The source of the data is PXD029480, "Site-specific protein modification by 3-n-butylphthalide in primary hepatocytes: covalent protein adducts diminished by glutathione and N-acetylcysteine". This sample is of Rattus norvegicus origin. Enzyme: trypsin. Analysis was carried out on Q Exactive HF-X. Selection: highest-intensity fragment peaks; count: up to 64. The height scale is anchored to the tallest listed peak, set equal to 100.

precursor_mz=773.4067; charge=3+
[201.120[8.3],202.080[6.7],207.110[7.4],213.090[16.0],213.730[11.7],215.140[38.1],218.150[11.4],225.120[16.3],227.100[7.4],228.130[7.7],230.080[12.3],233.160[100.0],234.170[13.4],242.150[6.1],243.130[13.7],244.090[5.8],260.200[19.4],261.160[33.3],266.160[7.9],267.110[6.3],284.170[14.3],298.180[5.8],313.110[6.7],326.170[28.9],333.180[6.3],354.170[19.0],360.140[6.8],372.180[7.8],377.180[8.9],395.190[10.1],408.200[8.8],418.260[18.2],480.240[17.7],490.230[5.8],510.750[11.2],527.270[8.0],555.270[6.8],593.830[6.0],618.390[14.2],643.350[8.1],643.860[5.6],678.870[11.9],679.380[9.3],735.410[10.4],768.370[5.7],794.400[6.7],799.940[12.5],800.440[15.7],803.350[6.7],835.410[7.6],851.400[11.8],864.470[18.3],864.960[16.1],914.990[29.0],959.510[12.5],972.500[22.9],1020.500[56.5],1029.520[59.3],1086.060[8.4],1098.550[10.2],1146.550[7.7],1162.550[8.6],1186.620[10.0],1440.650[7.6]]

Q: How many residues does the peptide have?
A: 21 residues in total.

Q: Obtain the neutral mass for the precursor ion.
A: It comes to 2317.198 Da, via (m/z − 1.00728) × 3.

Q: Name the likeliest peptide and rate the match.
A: FLNDTEELAVARPEDTVGTLK (prob. 0.90)

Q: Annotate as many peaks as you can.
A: 201.120 -> y4-NH3(2+), 242.150 -> int. AVA, 260.200 -> y2, 261.160 -> b2, 360.140 -> int. TEE, 418.260 -> y4, 490.230 -> b4, 593.830 -> y11(2+), 618.390 -> y6, 643.350 -> y12(2+), 678.870 -> y13(2+), 735.410 -> y14(2+), 799.940 -> y15(2+), 800.440 -> y15(2+) isotope, 864.470 -> y16(2+), 914.990 -> y17(2+), 959.510 -> y9, 972.500 -> y18(2+), 1020.500 -> y19-H2O(2+), 1029.520 -> y19(2+), 1086.060 -> y20(2+), 1186.620 -> y11

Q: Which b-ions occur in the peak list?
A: b2 and b4.

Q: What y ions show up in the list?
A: y2, y4, y6, y9, y11, y12, y13, y14, y15, y16, y17, y18, y19 and y20.

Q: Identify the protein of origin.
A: Transmembrane and ubiquitin-like domain-containing protein 2 (Tmub2, Q4FZV7), residues 179 to 199.

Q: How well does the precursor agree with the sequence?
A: Calc. m/z 773.4007, error +7.8 ppm.